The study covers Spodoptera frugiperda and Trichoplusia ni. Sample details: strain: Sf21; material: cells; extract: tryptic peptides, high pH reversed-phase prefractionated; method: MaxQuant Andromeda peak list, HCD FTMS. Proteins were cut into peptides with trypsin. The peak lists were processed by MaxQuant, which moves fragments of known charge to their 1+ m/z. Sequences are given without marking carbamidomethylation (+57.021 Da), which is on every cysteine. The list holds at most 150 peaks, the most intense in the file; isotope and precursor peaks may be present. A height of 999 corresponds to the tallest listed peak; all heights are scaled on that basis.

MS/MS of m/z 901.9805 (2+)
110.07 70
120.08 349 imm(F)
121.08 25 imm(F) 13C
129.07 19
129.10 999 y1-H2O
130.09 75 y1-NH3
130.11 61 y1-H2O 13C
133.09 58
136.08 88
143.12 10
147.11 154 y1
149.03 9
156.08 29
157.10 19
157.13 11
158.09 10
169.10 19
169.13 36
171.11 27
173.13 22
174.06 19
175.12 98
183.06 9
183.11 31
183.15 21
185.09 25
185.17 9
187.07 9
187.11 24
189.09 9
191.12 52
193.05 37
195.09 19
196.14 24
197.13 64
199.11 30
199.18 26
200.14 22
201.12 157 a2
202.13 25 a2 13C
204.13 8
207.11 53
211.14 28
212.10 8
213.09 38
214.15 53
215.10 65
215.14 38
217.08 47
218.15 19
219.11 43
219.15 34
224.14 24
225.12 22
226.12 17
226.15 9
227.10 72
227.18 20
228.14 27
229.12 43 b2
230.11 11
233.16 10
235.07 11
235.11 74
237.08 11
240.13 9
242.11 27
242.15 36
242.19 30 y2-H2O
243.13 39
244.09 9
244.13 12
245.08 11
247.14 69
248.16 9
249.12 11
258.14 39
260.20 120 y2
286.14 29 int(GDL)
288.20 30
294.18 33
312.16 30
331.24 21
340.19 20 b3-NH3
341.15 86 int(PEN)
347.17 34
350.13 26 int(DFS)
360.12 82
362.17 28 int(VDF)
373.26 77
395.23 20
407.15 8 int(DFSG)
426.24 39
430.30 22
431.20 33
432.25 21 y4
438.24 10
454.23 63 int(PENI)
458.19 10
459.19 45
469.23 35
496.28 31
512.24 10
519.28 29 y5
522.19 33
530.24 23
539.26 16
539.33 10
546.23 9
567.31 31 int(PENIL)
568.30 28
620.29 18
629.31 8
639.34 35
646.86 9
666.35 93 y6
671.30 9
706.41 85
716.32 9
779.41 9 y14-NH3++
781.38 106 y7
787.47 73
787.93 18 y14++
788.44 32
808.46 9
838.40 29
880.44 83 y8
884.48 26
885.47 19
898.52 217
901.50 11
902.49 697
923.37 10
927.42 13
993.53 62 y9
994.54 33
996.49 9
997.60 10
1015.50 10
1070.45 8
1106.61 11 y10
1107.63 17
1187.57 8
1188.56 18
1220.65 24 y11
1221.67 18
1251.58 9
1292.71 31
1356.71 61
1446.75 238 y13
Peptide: DIKPENILVDFSGDLK - 99%
Mods: none; Chemical formula: C81H131N19O27; Precursor mass error: +0.1 ppm; Explained intensity: 42%; Cleavages seen: 12 of 15; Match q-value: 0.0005; Neutral mass: 1801.946 Da; Order not fixed by the main ion series: D1-I2, P4-E5, G13-D14